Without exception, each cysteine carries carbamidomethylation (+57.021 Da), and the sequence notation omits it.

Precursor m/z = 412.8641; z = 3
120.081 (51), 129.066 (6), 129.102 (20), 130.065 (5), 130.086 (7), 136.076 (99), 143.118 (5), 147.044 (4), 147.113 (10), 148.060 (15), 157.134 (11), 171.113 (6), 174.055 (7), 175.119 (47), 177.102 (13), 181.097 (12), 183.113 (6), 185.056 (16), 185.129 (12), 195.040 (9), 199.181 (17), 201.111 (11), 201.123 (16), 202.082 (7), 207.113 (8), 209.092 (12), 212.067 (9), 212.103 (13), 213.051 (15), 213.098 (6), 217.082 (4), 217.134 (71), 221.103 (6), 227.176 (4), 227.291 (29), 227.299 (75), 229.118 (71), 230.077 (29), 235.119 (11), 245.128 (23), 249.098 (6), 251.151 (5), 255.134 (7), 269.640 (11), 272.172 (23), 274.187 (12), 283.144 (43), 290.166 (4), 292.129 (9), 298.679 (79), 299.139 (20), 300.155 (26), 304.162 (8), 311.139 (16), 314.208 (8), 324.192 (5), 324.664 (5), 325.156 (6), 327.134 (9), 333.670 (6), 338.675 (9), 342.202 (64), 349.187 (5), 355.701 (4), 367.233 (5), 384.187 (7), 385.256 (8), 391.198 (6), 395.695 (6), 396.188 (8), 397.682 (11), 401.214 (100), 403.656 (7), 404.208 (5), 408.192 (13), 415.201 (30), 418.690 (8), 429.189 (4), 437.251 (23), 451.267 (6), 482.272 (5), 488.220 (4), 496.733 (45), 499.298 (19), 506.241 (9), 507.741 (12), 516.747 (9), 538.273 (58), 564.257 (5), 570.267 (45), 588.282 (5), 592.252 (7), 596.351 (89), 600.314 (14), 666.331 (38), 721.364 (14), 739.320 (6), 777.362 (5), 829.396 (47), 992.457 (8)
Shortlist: {"PFYYQHPER": "99%"}
PTMs: none
Elemental formula: C59H77N15O15
Matched intensity: 40%
Bond coverage: 8 of 8
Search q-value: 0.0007
Protein match: Laminin subunit beta-1 (LAMB1, P07942)
Observed mass: 1235.570 Da
Peak annotations: 120.081 (immonium F), 136.076 (immonium Y), 175.119 (y1), 201.111 (y3++), 217.134 (a2), 245.128 (b2), 269.640 (y4++), 304.162 (y2), 324.664 (y5-H2O++), 325.156 (y5-NH3++), 333.670 (y5++), 384.187 (y3-NH3), 401.214 (y3), 408.192 (b3), 415.201 (y6++), 418.690 (b6++), 429.189 (internal-YQH), 488.220 (y7-NH3++), 496.733 (y7++), 538.273 (y4), 570.267 (y8++), 592.252 (internal-YYQH), 666.331 (y5), 829.396 (y6), 992.457 (y7)

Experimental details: Taxon: Homo sapiens. Tissue was pulverised and extracted in RIPA buffer. EVs were isolated by collagenase digestion, size exclusion chromatography and density gradient ultracentrifugation. Digestion used the PreOmics iST kit (Lys-C/trypsin). Label-free LC-MS/MS was run on an Orbitrap Exploris 480. Proteolytic enzyme: trypsin. MS/MS on Orbitrap Exploris 480, fragmentation by HCD.